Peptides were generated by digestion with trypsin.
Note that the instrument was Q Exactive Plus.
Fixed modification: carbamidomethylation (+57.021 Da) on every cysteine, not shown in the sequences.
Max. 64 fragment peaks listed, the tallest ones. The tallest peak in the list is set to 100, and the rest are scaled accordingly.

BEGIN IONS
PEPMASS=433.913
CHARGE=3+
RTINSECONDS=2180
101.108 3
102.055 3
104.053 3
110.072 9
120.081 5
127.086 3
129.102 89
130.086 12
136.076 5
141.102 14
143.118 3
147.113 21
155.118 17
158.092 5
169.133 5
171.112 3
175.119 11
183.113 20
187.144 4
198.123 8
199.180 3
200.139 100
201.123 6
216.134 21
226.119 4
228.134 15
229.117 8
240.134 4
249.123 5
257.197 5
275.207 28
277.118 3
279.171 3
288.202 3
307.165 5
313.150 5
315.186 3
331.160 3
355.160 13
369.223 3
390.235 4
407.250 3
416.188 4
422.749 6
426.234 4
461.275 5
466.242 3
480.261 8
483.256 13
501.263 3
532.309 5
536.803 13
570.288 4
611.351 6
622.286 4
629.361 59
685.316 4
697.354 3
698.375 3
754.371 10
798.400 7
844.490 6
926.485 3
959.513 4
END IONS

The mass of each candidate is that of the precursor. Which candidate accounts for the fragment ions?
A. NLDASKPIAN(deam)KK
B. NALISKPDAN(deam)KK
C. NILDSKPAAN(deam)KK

C, peptide NILDSKPAAN(deam)KK.

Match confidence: 0.99
Fragment assignments: imm(K) = 101.11 | y(1)-H2O = 129.10 | y(1)-NH3 = 130.09 | y(1) = 147.11 | internal SK-H2O = 198.12 | a(2) = 200.14 | internal LD-CO = 201.12 | internal SK = 216.13 | b(2) = 228.13 | internal LD = 229.12 | internal PAA = 240.13 | y(2)-H2O = 257.20 | y(2) = 275.21 | internal DSK-H2O = 313.15 | y(6)++ = 315.19 | internal DSK = 331.16 | internal PAAN(deam) = 355.16 | y(3) = 390.24 | y(8)++ = 422.75 | y(4) = 461.28 | y(9)++ = 480.26 | internal PAAN(deam)K = 483.26 | y(5) = 532.31 | y(10)++ = 536.80 | y(6) = 629.36 | y(8) = 844.49 | y(9) = 959.51